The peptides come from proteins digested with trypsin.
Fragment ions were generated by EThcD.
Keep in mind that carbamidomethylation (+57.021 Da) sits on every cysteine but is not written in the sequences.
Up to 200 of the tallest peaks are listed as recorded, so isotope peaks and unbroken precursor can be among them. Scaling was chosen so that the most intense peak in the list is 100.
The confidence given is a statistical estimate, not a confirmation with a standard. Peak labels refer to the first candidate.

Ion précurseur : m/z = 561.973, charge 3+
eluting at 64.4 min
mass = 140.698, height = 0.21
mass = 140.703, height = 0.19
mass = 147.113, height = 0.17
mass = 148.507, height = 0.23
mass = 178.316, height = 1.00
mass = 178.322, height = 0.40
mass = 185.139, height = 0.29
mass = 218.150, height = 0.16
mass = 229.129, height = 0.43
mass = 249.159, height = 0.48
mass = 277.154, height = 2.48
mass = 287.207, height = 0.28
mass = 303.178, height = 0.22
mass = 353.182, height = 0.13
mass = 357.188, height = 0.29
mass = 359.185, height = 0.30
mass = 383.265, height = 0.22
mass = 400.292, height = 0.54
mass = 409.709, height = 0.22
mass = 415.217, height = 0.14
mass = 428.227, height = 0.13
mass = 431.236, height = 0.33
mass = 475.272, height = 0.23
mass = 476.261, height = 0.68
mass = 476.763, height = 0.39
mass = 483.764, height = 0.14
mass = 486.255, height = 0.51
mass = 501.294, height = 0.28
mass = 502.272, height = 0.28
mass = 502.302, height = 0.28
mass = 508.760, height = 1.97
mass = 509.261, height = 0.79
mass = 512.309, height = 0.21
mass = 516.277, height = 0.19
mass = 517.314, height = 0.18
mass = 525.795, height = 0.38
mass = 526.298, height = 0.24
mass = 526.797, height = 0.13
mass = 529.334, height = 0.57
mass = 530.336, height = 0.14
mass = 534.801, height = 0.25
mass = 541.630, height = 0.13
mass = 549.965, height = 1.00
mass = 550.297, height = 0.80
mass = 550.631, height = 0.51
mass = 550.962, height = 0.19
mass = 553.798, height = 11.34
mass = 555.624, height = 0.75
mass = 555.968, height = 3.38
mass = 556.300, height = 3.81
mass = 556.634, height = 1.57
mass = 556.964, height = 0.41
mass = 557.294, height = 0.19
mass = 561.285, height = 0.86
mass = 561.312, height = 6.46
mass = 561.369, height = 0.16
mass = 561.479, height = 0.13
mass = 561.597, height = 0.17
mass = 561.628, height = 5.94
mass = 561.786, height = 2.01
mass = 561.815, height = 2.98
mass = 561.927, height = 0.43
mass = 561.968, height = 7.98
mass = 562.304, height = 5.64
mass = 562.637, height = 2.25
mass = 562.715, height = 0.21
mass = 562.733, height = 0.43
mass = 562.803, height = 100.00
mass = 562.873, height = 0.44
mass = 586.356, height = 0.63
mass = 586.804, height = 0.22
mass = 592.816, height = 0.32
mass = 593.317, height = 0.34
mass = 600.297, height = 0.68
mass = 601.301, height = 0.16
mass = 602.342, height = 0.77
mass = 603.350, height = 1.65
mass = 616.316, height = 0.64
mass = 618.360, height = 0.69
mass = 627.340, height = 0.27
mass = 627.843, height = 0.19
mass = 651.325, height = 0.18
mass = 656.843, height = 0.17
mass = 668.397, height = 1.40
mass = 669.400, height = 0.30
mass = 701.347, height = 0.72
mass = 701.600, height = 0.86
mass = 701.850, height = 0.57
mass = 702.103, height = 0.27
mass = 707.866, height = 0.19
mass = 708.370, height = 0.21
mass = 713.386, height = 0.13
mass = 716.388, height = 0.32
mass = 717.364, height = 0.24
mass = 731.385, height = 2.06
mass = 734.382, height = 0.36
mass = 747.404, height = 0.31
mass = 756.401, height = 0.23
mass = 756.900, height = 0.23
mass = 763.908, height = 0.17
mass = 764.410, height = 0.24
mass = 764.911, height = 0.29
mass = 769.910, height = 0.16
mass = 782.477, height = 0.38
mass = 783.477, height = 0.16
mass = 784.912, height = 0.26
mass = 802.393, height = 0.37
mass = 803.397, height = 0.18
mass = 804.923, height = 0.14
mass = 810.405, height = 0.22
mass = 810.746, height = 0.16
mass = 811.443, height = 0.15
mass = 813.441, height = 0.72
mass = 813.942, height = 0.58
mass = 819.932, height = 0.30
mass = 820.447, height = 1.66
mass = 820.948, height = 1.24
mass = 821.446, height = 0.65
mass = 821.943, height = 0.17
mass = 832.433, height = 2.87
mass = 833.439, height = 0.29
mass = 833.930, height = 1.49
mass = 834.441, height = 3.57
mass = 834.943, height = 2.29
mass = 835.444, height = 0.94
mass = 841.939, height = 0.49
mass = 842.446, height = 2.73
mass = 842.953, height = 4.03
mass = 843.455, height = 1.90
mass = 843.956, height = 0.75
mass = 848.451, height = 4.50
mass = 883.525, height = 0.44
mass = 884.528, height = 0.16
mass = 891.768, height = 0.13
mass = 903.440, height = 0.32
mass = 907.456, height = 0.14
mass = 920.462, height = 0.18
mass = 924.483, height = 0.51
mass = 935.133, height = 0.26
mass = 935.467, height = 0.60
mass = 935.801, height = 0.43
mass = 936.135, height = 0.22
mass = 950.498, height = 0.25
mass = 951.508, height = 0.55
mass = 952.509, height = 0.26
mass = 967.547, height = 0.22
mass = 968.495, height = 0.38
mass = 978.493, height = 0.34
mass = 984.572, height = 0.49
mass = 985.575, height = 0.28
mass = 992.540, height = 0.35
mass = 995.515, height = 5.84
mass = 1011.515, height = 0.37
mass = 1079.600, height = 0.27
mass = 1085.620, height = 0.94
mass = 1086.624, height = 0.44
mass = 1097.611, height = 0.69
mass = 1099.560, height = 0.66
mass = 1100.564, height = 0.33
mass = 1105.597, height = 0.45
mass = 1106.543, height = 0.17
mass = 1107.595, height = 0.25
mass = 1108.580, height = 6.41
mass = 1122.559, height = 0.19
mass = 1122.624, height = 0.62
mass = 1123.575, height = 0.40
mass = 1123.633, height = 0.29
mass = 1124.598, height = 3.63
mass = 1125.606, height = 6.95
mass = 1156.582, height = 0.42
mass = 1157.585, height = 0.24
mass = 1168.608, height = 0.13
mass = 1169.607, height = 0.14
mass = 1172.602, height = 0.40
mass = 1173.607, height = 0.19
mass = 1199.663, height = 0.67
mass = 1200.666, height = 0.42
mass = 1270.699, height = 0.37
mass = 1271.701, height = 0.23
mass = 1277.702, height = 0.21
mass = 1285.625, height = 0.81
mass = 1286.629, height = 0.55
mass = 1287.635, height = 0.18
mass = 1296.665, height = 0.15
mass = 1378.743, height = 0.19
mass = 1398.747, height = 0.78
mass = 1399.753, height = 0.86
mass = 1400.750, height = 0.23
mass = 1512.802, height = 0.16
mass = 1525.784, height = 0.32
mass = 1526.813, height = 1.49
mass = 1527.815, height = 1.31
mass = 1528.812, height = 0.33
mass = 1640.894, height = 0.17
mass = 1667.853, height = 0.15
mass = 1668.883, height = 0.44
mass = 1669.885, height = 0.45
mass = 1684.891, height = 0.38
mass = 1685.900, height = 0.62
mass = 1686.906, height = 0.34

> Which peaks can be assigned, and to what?
y2 = 303.18 | y3 = 431.24 | y4 = 502.27 | y5 = 616.32 | y6 = 717.36 | y6^2 = 359.19 | y7^2 = 409.71 | y9^2 = 508.76 | y11 = 1172.60 | y11^2 = 586.80 | y12^2 = 651.33 | y13^2 = 707.87 | y14 = 1527.82 | y14^2 = 764.41 | z3 = 415.22 | z4 = 486.26 | z5 = 600.30 | z6 = 701.35 | z7 = 802.39 | z8 = 903.44 | z10 = 1099.56 | z11 = 1156.58 | z12 = 1285.63 | z14^2 = 756.40 | z15^2 = 784.91 | b4 = 383.27 | b5 = 512.31 | b7 = 668.40 | b10 = 967.55 | c3 = 287.21 | c4 = 400.29 | c5 = 529.33 | c6 = 586.36 | c8 = 782.48 | c9 = 883.53 | c10 = 984.57 | c11 = 1085.62 | c12 = 1199.66 | c13 = 1270.70 | c14 = 1398.75 | c15 = 1526.81 | z5+1 = 601.30 | z7+1 = 803.40 | z10+1 = 1100.56 | z11+1 = 1157.59 | z12+1 = 1286.63 | z14+1 = 1512.80 | parent-18^3 = 555.97 | parent-17^3 = 556.30 | parent^3 = 561.97 | y9^2 iso1 = 509.26 | c5 iso1 = 530.34 | parent-17^3 iso1 = 556.63 | parent-17^3 iso2 = 556.96 | parent-17^3 iso3 = 557.29 | parent^3 iso1 = 562.30 | parent^3 iso2 = 562.64 | b7 iso1 = 669.40 | y13^2 iso1 = 708.37 | z14^2 iso1 = 756.90 | y14^2 iso1 = 764.91 | c8 iso1 = 783.48 | c9 iso1 = 884.53 | c10 iso1 = 985.58 | c11 iso1 = 1086.62 | y11 iso1 = 1173.61 | c12 iso1 = 1200.67 | c13 iso1 = 1271.70 | z12+1 iso1 = 1287.64 | c14 iso1 = 1399.75 | c14 iso2 = 1400.75 | y14 iso1 = 1528.81

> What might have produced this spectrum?
- VGIIEGVPTTTNAQQR (confidence 99%)